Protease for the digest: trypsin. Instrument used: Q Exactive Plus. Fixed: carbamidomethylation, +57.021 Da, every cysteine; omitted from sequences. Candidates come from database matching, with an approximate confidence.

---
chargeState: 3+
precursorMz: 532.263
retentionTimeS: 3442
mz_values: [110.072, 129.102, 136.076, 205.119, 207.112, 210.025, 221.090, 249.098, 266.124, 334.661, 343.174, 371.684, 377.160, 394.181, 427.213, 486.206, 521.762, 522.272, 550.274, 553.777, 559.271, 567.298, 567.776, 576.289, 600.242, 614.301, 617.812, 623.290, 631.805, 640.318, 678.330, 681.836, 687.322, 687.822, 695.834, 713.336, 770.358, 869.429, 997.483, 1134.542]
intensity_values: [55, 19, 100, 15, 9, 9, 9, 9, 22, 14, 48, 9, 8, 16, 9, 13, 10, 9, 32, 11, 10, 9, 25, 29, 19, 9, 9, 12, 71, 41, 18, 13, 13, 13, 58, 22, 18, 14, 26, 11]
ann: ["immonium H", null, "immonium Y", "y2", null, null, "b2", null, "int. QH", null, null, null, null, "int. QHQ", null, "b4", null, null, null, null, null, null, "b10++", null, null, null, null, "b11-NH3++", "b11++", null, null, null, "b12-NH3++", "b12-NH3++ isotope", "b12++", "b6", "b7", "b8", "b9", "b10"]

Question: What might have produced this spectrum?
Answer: {"YGQHNIGVQHQQVS": "99%"}